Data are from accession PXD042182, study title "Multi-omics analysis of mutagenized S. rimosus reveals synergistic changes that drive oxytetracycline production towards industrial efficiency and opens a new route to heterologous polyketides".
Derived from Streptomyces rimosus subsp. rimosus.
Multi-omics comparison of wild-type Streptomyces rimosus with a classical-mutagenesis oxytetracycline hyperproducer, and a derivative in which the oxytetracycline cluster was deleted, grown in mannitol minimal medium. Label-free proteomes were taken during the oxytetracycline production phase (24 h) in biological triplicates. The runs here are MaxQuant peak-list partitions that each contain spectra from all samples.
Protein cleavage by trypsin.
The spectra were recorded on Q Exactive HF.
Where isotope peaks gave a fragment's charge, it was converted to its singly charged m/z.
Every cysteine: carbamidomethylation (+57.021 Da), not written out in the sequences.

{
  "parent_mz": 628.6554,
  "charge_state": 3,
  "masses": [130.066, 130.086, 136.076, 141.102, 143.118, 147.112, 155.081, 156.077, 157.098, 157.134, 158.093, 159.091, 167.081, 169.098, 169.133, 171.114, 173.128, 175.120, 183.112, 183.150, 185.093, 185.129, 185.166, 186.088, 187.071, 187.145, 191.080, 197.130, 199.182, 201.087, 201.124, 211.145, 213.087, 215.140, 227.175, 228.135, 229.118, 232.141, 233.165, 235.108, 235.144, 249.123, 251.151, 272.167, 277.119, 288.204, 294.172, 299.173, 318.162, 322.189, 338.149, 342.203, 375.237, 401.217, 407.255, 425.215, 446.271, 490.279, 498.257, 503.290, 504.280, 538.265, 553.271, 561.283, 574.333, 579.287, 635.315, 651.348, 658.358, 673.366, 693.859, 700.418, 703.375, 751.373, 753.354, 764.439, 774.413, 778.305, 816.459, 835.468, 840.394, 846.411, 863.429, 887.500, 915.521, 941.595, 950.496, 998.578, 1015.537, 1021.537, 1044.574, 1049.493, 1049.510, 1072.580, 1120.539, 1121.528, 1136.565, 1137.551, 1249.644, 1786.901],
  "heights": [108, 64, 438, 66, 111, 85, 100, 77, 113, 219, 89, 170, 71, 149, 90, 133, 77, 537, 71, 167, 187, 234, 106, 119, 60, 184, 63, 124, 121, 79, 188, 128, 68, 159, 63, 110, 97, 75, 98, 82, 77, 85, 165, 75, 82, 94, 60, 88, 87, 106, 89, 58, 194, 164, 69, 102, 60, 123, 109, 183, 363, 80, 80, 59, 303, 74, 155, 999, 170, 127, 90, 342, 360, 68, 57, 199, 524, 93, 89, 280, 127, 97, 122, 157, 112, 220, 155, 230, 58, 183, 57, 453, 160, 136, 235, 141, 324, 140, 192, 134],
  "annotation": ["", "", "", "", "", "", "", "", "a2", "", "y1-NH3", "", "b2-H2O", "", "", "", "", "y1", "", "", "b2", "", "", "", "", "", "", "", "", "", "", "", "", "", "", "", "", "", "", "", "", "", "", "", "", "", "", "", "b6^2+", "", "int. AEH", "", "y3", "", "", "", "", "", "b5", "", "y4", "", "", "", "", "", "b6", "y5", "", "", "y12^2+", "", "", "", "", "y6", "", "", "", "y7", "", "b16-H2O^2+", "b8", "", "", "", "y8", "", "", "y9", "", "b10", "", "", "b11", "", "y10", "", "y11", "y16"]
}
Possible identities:
1. PSLAEHLDADAIFEVTR [99%]
Molecular formula: C83H130N22O28 | Theoretical neutral mass: 1882.9425 Da | Error: +1.0 ppm | Matched intensity: 36% | Precursor neutral mass: 1882.944 Da